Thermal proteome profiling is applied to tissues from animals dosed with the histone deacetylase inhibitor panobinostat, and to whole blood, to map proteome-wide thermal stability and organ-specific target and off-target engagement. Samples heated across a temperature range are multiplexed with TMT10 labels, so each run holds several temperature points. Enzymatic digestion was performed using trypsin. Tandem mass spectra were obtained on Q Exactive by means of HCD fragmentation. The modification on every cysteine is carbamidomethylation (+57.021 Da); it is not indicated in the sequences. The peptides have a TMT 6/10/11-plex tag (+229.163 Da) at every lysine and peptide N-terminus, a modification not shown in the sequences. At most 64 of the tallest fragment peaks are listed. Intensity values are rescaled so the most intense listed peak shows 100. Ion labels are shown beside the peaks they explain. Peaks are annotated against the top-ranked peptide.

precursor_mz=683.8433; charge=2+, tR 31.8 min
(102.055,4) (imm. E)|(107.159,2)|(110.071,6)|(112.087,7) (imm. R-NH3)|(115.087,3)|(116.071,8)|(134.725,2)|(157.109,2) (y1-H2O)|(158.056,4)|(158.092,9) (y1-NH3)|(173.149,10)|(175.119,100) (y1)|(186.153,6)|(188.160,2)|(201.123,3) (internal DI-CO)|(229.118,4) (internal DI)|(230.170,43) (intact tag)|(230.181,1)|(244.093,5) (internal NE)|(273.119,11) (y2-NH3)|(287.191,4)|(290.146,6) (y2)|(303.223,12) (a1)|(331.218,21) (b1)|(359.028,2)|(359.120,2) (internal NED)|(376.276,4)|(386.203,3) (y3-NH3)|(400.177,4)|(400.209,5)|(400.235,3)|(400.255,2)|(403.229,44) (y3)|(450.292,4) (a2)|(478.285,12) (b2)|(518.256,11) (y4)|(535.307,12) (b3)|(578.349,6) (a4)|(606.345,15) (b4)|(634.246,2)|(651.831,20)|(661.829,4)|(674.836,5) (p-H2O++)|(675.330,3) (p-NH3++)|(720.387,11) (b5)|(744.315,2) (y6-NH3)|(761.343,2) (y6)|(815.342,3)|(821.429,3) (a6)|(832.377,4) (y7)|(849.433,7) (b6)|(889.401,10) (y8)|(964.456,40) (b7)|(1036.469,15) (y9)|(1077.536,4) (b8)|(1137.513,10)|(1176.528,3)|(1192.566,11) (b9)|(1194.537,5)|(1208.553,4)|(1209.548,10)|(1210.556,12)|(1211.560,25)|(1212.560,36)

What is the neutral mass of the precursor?
Multiplying (m/z − 1.00728) by 2 gives a neutral mass of 1365.672 Da.

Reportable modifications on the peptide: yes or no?
None.

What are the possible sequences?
{"TFGANEDIDR": 0.99}

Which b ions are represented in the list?
b1, b2, b3, b4, b5, b6, b7, b8 and b9.

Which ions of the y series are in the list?
y1, y2, y3, y4, y6, y7, y8 and y9.

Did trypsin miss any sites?
It has none.

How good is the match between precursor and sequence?
By calculation the m/z is 683.8437, which means an error of -0.5 ppm.